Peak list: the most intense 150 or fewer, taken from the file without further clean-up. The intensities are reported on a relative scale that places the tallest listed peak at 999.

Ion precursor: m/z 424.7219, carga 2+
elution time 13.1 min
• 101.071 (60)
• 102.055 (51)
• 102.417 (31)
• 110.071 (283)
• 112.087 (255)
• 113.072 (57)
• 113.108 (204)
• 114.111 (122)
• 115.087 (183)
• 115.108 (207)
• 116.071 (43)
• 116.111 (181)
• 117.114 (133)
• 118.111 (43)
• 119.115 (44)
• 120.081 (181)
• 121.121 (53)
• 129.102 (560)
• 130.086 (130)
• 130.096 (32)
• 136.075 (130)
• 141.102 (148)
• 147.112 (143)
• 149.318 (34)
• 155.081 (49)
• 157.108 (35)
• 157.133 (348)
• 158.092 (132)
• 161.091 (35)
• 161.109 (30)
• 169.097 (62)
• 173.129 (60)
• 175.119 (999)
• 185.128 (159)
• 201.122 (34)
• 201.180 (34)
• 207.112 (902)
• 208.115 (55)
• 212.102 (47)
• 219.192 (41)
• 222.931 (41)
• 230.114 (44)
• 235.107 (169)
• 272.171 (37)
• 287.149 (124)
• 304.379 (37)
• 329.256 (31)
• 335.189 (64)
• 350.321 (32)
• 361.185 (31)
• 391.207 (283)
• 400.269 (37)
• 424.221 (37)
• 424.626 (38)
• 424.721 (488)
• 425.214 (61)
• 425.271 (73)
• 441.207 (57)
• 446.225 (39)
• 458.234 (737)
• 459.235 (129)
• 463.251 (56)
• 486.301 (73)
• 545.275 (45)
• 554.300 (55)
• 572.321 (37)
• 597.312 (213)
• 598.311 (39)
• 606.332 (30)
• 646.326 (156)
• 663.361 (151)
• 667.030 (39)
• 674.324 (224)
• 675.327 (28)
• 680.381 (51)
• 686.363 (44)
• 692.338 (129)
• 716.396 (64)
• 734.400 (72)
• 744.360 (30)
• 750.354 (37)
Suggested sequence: RYAPGER (confidence 95%)
Modified residues: none; Elemental formula: C36H57N13O11; Monoisotopic mass: 847.4300 Da; Intensity explained: 37%; Bonds covered: 5 of 6; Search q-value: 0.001; Order not shown by the fragments: Y2-A3
Identified fragments:
m/z 102.055: imm. E
m/z 112.087: imm. R-NH3
m/z 136.075: imm. Y
m/z 157.108: y1-H2O
m/z 158.092: y1-NH3
m/z 175.119: y1
m/z 361.185: y3
m/z 391.207: b3
m/z 424.721: precursor++
m/z 441.207: y4-NH3
m/z 458.234: y4
m/z 459.235: y4 isotope
m/z 545.275: b5
m/z 646.326: a6
m/z 674.324: b6
m/z 675.327: b6 isotope
m/z 692.338: y6

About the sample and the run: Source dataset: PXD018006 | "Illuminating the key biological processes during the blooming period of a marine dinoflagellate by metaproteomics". Sample organism: Prorocentrum donghaiense. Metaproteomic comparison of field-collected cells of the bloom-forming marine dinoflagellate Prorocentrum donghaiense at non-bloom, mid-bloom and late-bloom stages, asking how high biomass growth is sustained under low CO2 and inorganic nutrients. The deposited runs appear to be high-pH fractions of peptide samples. The sample: material: cells (field phytoplankton); setting: coastal sea, dinoflagellate bloom area; extract: tryptic peptides, high-pH reversed-phase fraction. Proteolytic enzyme: trypsin. Spectra were acquired by HCD fragmentation; the instrument was Q Exactive HF.